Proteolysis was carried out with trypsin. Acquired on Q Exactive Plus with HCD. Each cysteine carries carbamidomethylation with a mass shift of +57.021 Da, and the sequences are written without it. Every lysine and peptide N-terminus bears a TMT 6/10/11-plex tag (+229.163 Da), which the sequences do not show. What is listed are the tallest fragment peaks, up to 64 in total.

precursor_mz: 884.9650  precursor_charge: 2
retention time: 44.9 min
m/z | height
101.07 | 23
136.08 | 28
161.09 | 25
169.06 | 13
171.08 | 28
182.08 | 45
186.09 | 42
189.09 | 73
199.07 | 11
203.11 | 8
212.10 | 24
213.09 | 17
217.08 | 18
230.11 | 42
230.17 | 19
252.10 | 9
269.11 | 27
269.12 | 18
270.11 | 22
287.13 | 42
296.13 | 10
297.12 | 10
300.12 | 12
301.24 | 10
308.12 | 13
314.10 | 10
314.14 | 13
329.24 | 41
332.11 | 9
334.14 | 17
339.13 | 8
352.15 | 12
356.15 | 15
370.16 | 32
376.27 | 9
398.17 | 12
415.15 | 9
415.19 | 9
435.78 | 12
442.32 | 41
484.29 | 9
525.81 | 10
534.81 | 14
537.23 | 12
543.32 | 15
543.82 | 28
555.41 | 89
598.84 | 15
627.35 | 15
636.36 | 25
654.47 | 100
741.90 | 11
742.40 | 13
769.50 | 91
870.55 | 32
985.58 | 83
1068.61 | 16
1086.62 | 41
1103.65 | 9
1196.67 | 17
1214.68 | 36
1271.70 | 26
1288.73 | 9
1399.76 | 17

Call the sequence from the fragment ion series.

Converting the precursor at m/z 884.9650 (2+) to neutral mass gives 1767.915 Da.

y ions: C-terminus first, starting mass water plus a proton (19.018):
y1 182.08: +163.06 = Y
y2 269.11: +87.03 = S
y3 370.16: +101.05 = T
MH+ minus the last y ion: 1398.76 = an unassigned stretch

Reading from the N-terminal end, the b series starts at a proton (1.007):
b1 329.24: +328.23 = V with the terminal +229.16
b2 442.32: +113.08 = L/I
b3 555.41: +113.09 = L/I
b4 654.47: +99.06 = V
b5 769.50: +115.03 = D
b6 870.55: +101.05 = T
b7 985.58: +115.03 = D
b8 1086.62: +101.04 = T
b9 1214.68: +128.06 = Q
b10 1271.70: +57.02 = G
b11 1399.76: +128.06 = Q
Going from the last b ion to the whole peptide (MH+ minus water): 351.15 = an unassigned stretch

For the matched peptide, VLLVDTDTQGQTSY, the calculated mass is 1767.909 Da. These steps cannot tell L from I.

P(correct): 99%
Marked peaks:
imm Q	101.07
imm Y	136.08
int(TS-CO)	161.09
int(TS-H2O)	171.08
y1	182.08
int(QG)	186.09
int(TS)	189.09
int(DT-H2O)	199.07
int(TQ-H2O)	212.10
int(DT)	217.08
int(TQ)	230.11
tag ion	230.17
y2	269.11
int(TQG-H2O)	269.12
int(TQG)	287.13
a1	301.24
int(DTD-H2O)	314.10
int(QGQ)	314.14
b1	329.24
int(DTD)	332.11
y3-H2O	352.15
y3	370.16
int(TQGQ)	415.19
b2	442.32
y5-H2O	537.23
b3	555.41
b4	654.47
b5	769.50
b6	870.55
b7	985.58
b8-H2O	1068.61
b8	1086.62
b9-H2O	1196.67
b9	1214.68
b10	1271.70
b11	1399.76